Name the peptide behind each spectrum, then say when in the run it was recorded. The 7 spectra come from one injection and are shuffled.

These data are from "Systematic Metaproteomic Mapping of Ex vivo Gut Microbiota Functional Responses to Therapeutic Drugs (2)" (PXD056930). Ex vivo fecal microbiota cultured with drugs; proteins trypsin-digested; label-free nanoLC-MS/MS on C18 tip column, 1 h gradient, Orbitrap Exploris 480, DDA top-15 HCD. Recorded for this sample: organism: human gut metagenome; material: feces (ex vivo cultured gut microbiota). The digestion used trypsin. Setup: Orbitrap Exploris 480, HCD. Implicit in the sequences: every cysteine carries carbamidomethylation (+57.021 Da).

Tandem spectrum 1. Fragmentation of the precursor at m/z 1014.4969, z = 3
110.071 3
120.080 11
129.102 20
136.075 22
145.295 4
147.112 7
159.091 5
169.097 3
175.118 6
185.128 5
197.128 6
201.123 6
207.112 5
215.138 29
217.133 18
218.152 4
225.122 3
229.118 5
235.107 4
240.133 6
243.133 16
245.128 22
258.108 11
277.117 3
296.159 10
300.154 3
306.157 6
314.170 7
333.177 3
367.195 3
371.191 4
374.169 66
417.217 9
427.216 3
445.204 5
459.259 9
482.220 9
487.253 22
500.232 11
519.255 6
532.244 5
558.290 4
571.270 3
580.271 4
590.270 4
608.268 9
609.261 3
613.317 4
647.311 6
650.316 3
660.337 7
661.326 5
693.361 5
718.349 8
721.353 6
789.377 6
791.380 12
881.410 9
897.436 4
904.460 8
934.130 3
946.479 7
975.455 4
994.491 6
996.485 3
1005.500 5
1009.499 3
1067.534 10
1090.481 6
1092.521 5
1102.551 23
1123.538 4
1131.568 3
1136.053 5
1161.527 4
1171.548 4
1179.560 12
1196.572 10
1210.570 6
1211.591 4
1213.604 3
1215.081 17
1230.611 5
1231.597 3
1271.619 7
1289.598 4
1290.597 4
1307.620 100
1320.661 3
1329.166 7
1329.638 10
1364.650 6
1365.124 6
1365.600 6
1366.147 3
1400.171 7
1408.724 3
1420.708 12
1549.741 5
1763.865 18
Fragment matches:
m/z 136.075: immonium Y
m/z 175.118: y1
m/z 215.138: a2
m/z 225.122: b2-18
m/z 243.133: b2
m/z 258.108: AAD internal
m/z 296.159: b3-18
m/z 300.154: ADI internal
m/z 314.170: b3
m/z 367.195: b4-18
m/z 371.191: IAAD internal
m/z 417.217: y3
m/z 482.220: b5-18
m/z 500.232: b5
m/z 532.244: y4
m/z 590.270: y9-17(2+)
m/z 613.317: b6
m/z 660.337: y5
m/z 791.380: y6
m/z 904.460: y7
m/z 946.479: y15(2+)
m/z 1067.534: y8
m/z 1092.521: y17(2+)
m/z 1136.053: y18(2+)
m/z 1179.560: y19(2+)
m/z 1196.572: y9
m/z 1215.081: y20(2+)
m/z 1271.619: y21(2+)
m/z 1364.650: y23(2+)
m/z 1400.171: y24(2+)
m/z 1408.724: y11
m/z 1763.865: y14
Top candidate: EIAADIASSYEKPEEVIEYIMKDQNR
Confidence in the match: near certain, 99%
Looks chimeric with: YAPFEIPSEIYAQWDAK (2+), giving y1 147.112, b2 235.107, y3 333.177, y4 519.255, b5 608.268, y5 647.311, y6 718.349, b6 721.353, y7 881.410, y8 994.491, y9 1123.538, y10 1210.570, y11 1307.620, y12 1420.708, y13 1549.741
tR = 54.9 min

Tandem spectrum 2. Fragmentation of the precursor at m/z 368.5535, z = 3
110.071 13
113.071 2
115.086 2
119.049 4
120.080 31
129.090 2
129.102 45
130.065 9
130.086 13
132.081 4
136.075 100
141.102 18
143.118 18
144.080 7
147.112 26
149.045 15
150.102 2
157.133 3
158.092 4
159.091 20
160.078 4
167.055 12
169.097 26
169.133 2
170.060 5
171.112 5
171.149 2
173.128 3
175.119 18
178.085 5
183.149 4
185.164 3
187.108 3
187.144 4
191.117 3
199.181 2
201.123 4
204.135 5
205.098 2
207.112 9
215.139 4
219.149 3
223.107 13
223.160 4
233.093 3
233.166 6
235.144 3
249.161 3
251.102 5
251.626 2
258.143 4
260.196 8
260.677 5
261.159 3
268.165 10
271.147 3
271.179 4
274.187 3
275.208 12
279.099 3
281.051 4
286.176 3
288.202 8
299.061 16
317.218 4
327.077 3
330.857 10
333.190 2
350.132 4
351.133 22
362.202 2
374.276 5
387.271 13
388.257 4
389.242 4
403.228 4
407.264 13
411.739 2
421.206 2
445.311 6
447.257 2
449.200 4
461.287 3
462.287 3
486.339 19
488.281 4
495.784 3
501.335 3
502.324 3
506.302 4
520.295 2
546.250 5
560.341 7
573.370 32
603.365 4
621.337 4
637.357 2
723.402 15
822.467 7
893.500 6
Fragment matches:
m/z 129.102: y1-18
m/z 130.086: y1-17
m/z 136.075: immonium Y
m/z 147.112: y1
m/z 183.149: a2
m/z 223.160: y4(2+)
m/z 268.165: PAV internal
m/z 275.208: y2
m/z 330.857: y9(3+)
m/z 350.132: YDA internal
m/z 362.202: y6(2+)
m/z 374.276: y3
m/z 403.228: y7-17(2+)
m/z 411.739: y7(2+)
m/z 445.311: y4
m/z 447.257: y8(2+)
m/z 449.200: AVYD internal
m/z 495.784: y9(2+)
m/z 546.250: PAVYD internal
m/z 560.341: y5
m/z 723.402: y6
m/z 822.467: y7
m/z 893.500: y8
Top candidate: IPAVYDAVKK
Confidence in the match: near certain, 99%
tR = 21.5 min

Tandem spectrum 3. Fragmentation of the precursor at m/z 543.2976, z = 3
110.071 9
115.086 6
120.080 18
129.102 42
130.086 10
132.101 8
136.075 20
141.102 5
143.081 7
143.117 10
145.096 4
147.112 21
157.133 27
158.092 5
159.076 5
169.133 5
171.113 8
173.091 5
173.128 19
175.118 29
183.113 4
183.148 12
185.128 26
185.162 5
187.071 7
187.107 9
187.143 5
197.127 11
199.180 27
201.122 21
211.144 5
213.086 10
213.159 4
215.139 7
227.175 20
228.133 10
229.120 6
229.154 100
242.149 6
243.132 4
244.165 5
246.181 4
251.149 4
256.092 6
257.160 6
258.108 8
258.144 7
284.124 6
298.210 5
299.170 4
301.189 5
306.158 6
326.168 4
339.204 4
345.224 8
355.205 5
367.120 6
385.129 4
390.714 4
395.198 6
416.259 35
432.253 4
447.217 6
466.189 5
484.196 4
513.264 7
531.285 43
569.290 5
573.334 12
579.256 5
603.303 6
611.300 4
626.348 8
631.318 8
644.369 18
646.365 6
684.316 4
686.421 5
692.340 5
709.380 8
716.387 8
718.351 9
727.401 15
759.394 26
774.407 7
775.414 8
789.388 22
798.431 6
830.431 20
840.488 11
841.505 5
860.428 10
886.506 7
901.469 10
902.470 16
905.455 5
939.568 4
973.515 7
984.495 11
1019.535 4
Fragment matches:
m/z 158.092: y1-17
m/z 175.118: y1
m/z 242.149: AAV internal
m/z 257.160: y2-17
m/z 258.108: AAD internal
m/z 284.124: APD internal
m/z 301.189: b3
m/z 326.168: PDL internal
m/z 345.224: y3
m/z 390.714: b8-18(2+)
m/z 416.259: y4
m/z 513.264: b5
m/z 531.285: y5
m/z 569.290: PDLTAA internal
m/z 626.348: b6
m/z 644.369: y6
m/z 709.380: b7-18
m/z 727.401: b7
m/z 759.394: y7
m/z 798.431: b8
m/z 830.431: y8
m/z 901.469: y9
m/z 984.495: b10
Top candidate: TKAPDLTAADIDAAVR
Confidence in the match: very likely, 90%
tR = 31.5 min

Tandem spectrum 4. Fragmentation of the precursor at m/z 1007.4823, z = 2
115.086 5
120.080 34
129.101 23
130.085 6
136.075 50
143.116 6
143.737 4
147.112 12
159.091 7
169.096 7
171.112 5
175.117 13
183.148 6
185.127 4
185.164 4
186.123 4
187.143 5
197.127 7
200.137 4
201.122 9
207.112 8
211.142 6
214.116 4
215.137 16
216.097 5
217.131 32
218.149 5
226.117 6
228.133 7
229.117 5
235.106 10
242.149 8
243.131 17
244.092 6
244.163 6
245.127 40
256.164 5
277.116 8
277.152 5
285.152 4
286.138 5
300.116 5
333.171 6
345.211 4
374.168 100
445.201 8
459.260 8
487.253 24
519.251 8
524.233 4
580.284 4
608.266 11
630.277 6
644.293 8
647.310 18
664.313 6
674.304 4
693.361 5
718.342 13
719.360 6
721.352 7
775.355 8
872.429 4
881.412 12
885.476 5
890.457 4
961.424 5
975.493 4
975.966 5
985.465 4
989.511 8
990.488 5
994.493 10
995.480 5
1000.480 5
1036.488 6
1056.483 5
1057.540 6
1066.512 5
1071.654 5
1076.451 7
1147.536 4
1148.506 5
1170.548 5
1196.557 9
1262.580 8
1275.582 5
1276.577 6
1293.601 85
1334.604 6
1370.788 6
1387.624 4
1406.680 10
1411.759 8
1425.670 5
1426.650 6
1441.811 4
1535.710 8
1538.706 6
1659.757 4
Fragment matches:
m/z 120.080: immonium F
m/z 129.101: y1-18
m/z 130.085: y1-17
m/z 136.075: immonium Y
m/z 147.112: y1
m/z 159.091: immonium W
m/z 200.137: y2-18
m/z 201.122: y2-17
m/z 207.112: a2
m/z 218.149: y2
m/z 235.106: b2
m/z 300.116: PSD internal
m/z 333.171: y3
m/z 374.168: PFE internal
m/z 487.253: PFEI internal
m/z 519.251: y4
m/z 608.266: b5
m/z 630.277: y5-17
m/z 647.310: y5
m/z 718.342: y6
m/z 721.352: b6
m/z 881.412: y7
m/z 994.493: y8
m/z 1196.557: y10
m/z 1275.582: y11-18
m/z 1276.577: y11-17
m/z 1293.601: y11
m/z 1406.680: y12
m/z 1535.710: y13
Top candidate: YAPFEIPSDIYAQWDAK
Confidence in the match: near certain, 99%
tR = 53.4 min

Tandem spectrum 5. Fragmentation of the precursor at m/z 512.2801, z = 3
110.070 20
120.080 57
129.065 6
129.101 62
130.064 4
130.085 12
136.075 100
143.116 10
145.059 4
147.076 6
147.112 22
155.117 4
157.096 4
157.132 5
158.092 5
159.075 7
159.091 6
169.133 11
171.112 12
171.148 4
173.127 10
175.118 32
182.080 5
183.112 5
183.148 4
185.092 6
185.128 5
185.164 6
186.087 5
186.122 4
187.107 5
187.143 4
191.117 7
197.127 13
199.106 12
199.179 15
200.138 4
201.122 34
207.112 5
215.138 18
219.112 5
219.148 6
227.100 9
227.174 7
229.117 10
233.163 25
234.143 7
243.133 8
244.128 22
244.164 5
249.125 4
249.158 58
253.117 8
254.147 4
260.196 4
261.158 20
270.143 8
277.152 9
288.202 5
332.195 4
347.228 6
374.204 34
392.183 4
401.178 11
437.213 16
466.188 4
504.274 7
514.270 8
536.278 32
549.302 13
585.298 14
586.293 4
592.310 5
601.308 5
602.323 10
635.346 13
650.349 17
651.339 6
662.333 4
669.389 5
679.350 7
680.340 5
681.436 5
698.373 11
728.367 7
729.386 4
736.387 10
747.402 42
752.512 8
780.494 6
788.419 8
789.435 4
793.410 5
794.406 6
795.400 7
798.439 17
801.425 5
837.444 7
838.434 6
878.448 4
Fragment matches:
m/z 120.080: immonium F
m/z 158.092: y1-17
m/z 175.118: y1
m/z 183.112: b2-17
m/z 200.138: b2
m/z 219.112: y3(2+)
m/z 437.213: y3
m/z 504.274: y9(2+)
m/z 536.278: y4
m/z 585.298: b6
m/z 635.346: y5
m/z 698.373: b7
m/z 736.387: y6
m/z 837.444: y7
Top candidate: KAQEAGITTVVFDR
Confidence in the match: near certain, 99%
tR = 30.8 min

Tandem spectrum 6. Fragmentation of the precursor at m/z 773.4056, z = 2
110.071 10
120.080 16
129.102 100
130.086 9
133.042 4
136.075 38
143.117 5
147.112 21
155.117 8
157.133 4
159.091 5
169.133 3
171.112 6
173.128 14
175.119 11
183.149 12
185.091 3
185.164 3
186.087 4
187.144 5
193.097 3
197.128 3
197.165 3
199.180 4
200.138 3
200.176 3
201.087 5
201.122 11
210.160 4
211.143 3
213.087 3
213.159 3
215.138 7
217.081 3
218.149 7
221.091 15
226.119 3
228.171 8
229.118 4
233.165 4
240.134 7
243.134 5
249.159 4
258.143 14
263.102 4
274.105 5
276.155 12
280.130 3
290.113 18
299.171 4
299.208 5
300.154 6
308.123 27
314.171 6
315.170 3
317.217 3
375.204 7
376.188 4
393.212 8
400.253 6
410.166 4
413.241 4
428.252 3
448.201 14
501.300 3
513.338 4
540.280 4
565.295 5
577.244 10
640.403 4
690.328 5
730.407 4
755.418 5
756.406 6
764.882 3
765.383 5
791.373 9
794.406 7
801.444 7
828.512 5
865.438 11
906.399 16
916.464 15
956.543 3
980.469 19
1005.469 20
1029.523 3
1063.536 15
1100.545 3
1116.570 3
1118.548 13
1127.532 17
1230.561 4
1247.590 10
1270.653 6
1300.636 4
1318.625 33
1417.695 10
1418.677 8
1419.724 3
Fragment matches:
m/z 129.102: y1-18
m/z 130.086: y1-17
m/z 147.112: y1
m/z 200.176: a2
m/z 210.160: b2-18
m/z 211.143: b2-17
m/z 228.171: b2
m/z 258.143: y2-18
m/z 276.155: y2
m/z 299.208: b3
m/z 300.154: VAE internal
m/z 314.171: AEL internal
m/z 400.253: a4
m/z 428.252: b4
m/z 448.201: y4
m/z 577.244: y5
m/z 640.403: b6
m/z 690.328: y6
m/z 755.418: b7
m/z 764.882: parent-17(2+)
m/z 765.383: parent-17(2+)+i
m/z 791.373: y7
m/z 906.399: y8
m/z 1005.469: y9
m/z 1100.545: y10-18
m/z 1118.548: y10
m/z 1230.561: y11-17
m/z 1247.590: y11
m/z 1270.653: b12
m/z 1300.636: y12-18
m/z 1318.625: y12
m/z 1417.695: y13
Top candidate: KVAELVDTLEGDEK
Confidence in the match: near certain, 99%
Looks chimeric with: YGSLFDATQTM(ox)VAK (2+), giving y2 218.149, b2 221.091, b3 308.123, y3 317.217, y5 565.295, y7 794.406, y8 865.438, y9 980.469, y10 1127.532
tR = 31.7 min

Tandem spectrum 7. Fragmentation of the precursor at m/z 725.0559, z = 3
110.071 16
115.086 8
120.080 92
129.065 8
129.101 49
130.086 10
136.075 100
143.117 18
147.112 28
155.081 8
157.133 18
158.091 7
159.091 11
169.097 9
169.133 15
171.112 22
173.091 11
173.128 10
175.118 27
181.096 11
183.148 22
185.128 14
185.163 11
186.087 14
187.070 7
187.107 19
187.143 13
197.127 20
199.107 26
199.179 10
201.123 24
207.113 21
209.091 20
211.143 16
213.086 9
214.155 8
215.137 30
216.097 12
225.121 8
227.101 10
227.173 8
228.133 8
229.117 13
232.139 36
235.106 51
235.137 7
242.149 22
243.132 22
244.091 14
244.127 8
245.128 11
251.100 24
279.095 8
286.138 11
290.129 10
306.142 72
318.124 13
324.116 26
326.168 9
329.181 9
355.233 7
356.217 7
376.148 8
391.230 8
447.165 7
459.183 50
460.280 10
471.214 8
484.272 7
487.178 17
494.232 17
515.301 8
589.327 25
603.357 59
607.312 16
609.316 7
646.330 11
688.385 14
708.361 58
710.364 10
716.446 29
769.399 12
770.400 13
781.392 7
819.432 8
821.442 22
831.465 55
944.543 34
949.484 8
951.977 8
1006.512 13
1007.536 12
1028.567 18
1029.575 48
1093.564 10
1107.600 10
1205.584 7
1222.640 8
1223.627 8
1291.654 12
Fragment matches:
m/z 120.080: immonium F
m/z 158.091: y1-17
m/z 175.118: y1
m/z 215.137: a2
m/z 225.121: b2-18
m/z 232.139: y2
m/z 243.132: b2
m/z 286.138: LGD internal
m/z 326.168: DLP internal
m/z 355.233: LLQ internal
m/z 356.217: b3
m/z 471.214: PTSGQ internal
m/z 484.272: b4
m/z 494.232: y4
m/z 607.312: y5
m/z 646.330: y12(2+)
m/z 708.361: y6
m/z 769.399: b7
m/z 821.442: y7
m/z 1006.512: y9
m/z 1093.564: y10
m/z 1291.654: y12
Top candidate: ELLQLGDLPTSGQITLFDGR
Confidence in the match: near certain, 99%
tR = 54.0 min